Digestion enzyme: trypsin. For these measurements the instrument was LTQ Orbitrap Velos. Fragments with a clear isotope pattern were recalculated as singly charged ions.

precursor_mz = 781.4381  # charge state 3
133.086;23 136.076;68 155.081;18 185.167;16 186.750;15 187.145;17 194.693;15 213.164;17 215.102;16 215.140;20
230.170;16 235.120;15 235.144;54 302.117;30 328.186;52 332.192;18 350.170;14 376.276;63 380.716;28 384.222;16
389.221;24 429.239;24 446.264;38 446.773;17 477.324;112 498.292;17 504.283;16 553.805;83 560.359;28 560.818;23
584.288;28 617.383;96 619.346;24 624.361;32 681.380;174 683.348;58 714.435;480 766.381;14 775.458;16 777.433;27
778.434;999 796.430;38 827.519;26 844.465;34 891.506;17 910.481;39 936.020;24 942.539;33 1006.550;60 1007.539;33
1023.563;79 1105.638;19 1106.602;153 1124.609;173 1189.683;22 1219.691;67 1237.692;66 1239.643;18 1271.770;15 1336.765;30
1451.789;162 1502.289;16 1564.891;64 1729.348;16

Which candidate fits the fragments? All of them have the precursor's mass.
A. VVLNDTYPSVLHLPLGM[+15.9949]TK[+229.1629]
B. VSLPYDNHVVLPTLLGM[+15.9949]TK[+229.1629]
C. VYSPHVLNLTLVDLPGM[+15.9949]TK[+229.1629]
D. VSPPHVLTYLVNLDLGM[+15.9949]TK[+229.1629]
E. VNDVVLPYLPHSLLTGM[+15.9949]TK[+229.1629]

C; VYSPHVLNLTLVDLPGM[+15.9949]TK[+229.1629].

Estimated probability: 0.99
Assignments:
136.076: immonium Y
155.081: int PG
187.145: int LT-28
215.102: int VD
215.140: int LT
230.170: tag ion
235.120: int PH
235.144: a2
302.117: int PGM[+15.9949]
328.186: int LVD
332.192: y4-18^2
350.170: b3
376.276: y1
380.716: y5-18^2
446.264: y6^2
477.324: y2
553.805: b10-18^2
560.359: y3-64
584.288: b5
617.383: y4-64
619.346: b11^2
624.361: y3
681.380: y4
683.348: b6
714.435: y5-64
778.434: y5
796.430: b7
827.519: y6-64
891.506: y6
910.481: b8
1006.550: y7
1023.563: b9
1106.602: b10-18
1124.609: b10
1219.691: b11-18
1237.692: b11
1336.765: b12
1451.789: b13
1564.891: b14